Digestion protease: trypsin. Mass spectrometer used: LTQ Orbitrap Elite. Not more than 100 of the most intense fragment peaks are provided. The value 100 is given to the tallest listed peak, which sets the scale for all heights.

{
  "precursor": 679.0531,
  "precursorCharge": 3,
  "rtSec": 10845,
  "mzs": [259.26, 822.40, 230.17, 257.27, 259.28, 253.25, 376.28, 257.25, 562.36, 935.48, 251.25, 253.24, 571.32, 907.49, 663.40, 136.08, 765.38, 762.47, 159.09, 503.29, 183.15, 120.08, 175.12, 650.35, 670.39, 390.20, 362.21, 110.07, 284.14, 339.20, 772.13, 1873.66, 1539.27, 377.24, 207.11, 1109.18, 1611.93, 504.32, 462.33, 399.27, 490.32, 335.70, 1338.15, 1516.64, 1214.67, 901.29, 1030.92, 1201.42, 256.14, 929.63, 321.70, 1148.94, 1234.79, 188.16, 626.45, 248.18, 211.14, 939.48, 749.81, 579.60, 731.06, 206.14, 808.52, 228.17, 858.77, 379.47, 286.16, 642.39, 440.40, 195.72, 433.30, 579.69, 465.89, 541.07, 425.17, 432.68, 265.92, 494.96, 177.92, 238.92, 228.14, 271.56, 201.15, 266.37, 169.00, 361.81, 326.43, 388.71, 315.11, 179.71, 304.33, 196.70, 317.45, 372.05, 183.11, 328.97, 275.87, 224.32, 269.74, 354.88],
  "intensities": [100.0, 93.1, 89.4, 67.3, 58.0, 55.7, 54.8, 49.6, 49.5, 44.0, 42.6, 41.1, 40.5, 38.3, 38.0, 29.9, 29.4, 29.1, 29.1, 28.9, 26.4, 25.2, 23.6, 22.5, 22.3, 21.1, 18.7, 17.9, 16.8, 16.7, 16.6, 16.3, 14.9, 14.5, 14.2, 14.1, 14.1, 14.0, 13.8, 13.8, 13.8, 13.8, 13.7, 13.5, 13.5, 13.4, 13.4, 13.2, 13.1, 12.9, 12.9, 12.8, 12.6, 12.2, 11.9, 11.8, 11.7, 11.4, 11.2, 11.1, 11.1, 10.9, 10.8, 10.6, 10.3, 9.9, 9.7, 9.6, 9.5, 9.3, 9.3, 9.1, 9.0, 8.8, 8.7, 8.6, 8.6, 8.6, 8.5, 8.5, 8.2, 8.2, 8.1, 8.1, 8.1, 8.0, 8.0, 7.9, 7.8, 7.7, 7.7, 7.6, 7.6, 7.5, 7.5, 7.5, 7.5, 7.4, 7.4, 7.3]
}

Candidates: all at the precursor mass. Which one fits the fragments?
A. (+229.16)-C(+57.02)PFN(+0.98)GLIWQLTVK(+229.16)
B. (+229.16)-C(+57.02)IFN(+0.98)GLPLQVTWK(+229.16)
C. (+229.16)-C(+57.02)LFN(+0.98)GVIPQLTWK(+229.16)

B fits best.

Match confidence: 0.99
Annotated peaks:
F immonium: 120.08
W immonium: 159.09
whole tag: 230.17
internal PLQ: 339.20
a1: 362.21
y1: 376.28
b1: 390.20
b2: 503.29
y2: 562.36
b3: 650.35
y3: 663.40
y4: 762.47
b4: 765.38
b5: 822.40
a6: 907.49
b6: 935.48